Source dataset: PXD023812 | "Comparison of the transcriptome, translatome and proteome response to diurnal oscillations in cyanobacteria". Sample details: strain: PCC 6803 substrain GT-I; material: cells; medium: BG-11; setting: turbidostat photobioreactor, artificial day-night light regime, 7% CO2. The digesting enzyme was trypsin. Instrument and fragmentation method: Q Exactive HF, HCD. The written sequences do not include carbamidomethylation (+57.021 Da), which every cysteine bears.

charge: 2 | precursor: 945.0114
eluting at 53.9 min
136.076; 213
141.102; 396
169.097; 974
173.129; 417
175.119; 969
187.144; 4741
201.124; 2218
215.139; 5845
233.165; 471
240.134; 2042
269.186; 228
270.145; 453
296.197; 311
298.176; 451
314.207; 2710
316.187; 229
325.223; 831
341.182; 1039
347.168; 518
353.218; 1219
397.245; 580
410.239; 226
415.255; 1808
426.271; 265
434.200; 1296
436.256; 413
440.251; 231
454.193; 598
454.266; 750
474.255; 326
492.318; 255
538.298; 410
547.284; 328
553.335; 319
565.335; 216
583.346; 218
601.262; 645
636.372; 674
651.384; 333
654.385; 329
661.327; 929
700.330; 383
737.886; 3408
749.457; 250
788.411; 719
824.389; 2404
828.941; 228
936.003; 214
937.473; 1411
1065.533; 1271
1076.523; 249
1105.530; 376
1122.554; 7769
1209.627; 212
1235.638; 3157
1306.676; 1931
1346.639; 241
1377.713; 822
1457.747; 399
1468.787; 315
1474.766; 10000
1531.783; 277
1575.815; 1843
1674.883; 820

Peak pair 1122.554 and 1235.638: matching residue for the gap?
Subtraction gives 113.084, which matches the residue mass of leucine or isoleucine (L/I) (113.084).

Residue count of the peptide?
Its length is 18 residues.

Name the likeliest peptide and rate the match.
TIVTPAAIGQIYNISGDR
Confidence in the match: near certain

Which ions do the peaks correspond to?
Imm-Y (136.076); int. PA-CO (141.102); int. PA (169.097); int. VT-CO (173.129); y1 (175.119); a2 (187.144); int. VT (201.124); b2 (215.139); int. PAA (240.134); int. TPA (270.145); b3-H2O (296.197); int. VTP (298.176); b3 (314.207); int. TPAA (341.182); y3 (347.168); int. PAAI (353.218); b4-H2O (397.245); int. PAAIG (410.239); b4 (415.255); y4 (434.200); int. PAAIGQ (538.298); y5 (547.284); b6-H2O (565.335); b6 (583.346); b7-H2O (636.372); b7 (654.385); y6 (661.327); y14^2 (737.886); b8-H2O (749.457); y15^2 (788.411); y7 (824.389); y16-H2O^2 (828.941); prec-H2O^2 (936.003); y8 (937.473); y9 (1065.533); y10-NH3 (1105.530); y10 (1122.554); y11 (1235.638); y12 (1306.676); y13 (1377.713); y14-NH3 (1457.747); y14 (1474.766); y15 (1575.815); y16 (1674.883)